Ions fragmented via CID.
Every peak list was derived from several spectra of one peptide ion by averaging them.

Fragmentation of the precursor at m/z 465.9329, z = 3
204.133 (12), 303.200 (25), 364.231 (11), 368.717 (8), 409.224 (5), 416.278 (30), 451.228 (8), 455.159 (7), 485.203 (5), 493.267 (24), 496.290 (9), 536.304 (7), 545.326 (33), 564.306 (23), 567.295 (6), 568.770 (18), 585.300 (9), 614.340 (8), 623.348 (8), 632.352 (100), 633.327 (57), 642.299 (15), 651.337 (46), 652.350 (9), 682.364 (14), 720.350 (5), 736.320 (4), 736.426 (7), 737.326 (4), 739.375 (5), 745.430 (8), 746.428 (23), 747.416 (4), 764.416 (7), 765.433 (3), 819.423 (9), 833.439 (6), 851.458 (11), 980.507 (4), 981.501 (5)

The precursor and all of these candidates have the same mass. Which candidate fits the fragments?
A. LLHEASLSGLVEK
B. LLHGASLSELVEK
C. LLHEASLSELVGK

Chosen: C (LLHEASLSELVGK). The b and y ion matches total 10 for A, 3 for B and 14 for C.

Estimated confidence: 99%
Annotated peaks: 204.13 y2, 303.20 y3, 416.28 y4, 545.33 y5, 632.35 y6, 745.43 y7, 585.30 y11(2+), 364.23 b3, 493.27 b4, 564.31 b5, 651.34 b6, 764.42 b7, 851.46 b8, 980.51 b9, 614.34 y6-H2O, 633.33 b6-H2O, 746.43 b7-H2O, 833.44 b8-H2O, 536.30 a5, 623.35 a6, 736.43 a7, 451.23 int LHEA, 652.35 b6 iso1, 981.50 b9 iso1